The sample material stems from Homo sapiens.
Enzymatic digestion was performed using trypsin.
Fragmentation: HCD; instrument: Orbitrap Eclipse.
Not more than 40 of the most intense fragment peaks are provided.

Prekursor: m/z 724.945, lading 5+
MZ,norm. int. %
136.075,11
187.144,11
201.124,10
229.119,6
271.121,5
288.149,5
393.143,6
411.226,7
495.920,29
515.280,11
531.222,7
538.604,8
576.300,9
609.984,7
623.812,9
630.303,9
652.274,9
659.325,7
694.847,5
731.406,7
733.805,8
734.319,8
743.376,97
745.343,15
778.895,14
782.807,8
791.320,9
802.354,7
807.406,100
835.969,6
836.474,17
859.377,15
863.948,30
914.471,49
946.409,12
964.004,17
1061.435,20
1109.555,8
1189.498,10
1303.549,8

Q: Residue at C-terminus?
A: Arginine, written R.

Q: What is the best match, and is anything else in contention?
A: MRVQDDGGSDQNYDIVTIGAPAAHC(+57.02)QGFKSGGLR
Assignment confidence: 0.99
Alternative assignments: nothing close

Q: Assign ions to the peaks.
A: 136.075 (Y immonium), 201.124 (int(VT)), 229.119 (int(DI)), 271.121 (b2-NH3), 288.149 (b2), 393.143 (int(NYD)), 495.920 (y14+++), 515.280 (b4), 531.222 (b10++), 538.604 (y16+++), 576.300 (y17+++), 609.984 (y18+++), 623.812 (y11++), 630.303 (b5), 652.274 (b12++), 659.325 (y12++), 694.847 (y13++), 733.805 (b13++), 743.376 (y14++), 778.895 (y15++), 782.807 (b14-NH3++), 791.320 (b14++), 802.354 (b7), 807.406 (y16++), 859.377 (b8), 863.948 (y17++), 914.471 (y18++), 946.409 (b9), 964.004 (y19++), 1061.435 (b10), 1109.555 (y10), 1189.498 (b11), 1303.549 (b12)

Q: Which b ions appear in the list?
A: b2, b4, b5, b7, b8, b9, b10, b11, b12, b13 and b14.

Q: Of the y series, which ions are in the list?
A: y10, y11, y12, y13, y14, y15, y16, y17, y18 and y19.